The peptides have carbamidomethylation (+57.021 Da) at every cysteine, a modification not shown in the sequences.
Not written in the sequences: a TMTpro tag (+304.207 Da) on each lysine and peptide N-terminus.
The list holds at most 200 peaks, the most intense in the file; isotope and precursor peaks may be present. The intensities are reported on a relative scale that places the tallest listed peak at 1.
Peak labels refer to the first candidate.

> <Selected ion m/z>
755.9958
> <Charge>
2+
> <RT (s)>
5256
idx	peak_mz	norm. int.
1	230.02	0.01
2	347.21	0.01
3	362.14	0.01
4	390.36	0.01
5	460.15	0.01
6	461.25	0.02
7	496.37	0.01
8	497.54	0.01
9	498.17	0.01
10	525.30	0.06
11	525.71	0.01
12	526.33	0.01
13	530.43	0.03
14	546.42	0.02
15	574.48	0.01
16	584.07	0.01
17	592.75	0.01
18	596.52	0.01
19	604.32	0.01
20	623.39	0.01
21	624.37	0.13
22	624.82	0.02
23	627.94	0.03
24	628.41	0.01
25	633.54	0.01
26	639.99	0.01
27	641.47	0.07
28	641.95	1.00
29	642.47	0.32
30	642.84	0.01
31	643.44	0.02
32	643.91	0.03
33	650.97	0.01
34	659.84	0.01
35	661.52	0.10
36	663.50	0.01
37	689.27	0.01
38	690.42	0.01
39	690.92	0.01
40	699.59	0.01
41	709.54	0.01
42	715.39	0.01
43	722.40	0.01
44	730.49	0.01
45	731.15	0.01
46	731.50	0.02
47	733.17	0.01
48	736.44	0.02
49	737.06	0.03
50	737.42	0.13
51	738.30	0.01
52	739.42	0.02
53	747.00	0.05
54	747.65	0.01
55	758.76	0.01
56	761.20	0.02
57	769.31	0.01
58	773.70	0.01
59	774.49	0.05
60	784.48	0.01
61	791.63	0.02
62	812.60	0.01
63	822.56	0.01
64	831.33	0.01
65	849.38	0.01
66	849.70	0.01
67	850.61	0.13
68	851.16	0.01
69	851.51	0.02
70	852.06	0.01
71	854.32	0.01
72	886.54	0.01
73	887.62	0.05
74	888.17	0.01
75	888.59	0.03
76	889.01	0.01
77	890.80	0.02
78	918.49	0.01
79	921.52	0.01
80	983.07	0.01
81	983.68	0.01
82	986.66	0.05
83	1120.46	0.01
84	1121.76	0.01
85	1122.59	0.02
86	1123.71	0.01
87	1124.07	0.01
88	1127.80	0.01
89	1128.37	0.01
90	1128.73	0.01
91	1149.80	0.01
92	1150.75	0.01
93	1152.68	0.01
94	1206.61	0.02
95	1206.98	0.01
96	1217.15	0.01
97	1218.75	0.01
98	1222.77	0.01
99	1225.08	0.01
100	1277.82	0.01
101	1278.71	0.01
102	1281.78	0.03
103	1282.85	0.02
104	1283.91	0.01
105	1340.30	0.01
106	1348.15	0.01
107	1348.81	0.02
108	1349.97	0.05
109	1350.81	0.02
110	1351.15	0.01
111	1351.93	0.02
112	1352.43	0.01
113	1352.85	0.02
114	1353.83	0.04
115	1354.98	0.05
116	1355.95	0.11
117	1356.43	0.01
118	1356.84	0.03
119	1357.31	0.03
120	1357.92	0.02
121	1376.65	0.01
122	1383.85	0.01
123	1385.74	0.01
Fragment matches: 661.52 y3, 774.49 y4, 887.62 y5, 986.66 y6, 525.30 b2, 624.37 b3, 737.42 b4, 850.61 b5, 1282.85 b6, 641.95 b6 2+, 747.00 precursor-H2O 2+, 738.30 b4 isotope, 1283.91 b6 isotope
Candidate peptides:
1) GYVIIKPL, 99%
Calculated monoisotopic mass: 1509.9780 Da | Error: -0.6 ppm | Matched intensity: 49% | Backbone bonds with an ion: 5 of 7 | Species: Macaca mulatta | Peptide ends: one end was not made by the enzyme | Order not fixed by the main ion series: G1-Y2, P7-L8

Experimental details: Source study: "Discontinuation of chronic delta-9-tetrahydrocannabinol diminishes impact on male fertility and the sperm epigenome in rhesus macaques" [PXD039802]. Species of origin: Macaca mulatta. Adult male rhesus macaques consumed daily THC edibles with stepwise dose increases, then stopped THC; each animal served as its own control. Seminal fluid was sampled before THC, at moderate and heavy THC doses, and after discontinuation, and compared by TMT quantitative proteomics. Conditions of this sample: run type: fraction series; material: seminal fluid; mixed conditions: pre-THC, moderate THC, heavy THC and post-discontinuation samples plus pooled reference. Proteolysis was carried out with trypsin. The measurements were made on Orbitrap Fusion. Fragment tolerance: 0.5 m/z.